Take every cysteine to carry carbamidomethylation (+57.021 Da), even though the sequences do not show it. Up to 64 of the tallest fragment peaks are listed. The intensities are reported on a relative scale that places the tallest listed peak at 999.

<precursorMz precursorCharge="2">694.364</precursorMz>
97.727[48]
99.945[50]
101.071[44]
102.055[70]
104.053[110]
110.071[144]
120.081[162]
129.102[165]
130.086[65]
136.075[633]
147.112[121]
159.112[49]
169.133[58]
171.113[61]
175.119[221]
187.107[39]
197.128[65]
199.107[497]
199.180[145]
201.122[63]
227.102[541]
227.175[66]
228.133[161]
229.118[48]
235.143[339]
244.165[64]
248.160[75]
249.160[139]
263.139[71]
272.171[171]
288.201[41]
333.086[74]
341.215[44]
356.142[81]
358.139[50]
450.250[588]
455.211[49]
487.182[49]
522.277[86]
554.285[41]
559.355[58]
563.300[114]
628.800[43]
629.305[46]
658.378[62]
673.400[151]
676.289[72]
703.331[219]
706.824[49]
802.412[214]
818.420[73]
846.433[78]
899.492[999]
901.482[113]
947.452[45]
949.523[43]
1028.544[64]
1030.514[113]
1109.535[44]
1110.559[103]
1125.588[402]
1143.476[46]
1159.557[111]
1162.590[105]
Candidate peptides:
1. YVPEPENSALLR, 0.99
Mods: none
Elemental formula: C62H98N16O20
Calculated monoisotopic mass: 1386.7143 Da
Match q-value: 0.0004
Neutral mass: 1386.713 Da
Specificity: one end was not made by the enzyme
Stretches of unproven order: Y1-V2, P5-E6, S8-L10
Ion assignments: 102.055 [imm(E)]; 136.075 [imm(Y)]; 169.133 [internal-VP-CO]; 175.119 [y1]; 197.128 [internal-VP]; 199.107 [internal-PE-CO]; 199.180 [internal-LL-CO]; 227.102 [internal-PE]; 227.175 [internal-LL]; 235.143 [a2]; 263.139 [b2]; 288.201 [y2]; 356.142 [internal-EPE]; 450.250 [y8++]; 559.355 [y5]; 563.300 [y10++]; 673.400 [y6]; 899.492 [y8]; 1028.544 [y9]; 1125.588 [y10]

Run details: The sample was prepared from Mus musculus. Sample details: material: whole brain; genotype: wild type (Grb2 fl/fl control). The peptides come from proteins digested with trypsin. Instrument used: Q Exactive Plus. Fragmentation used: HCD.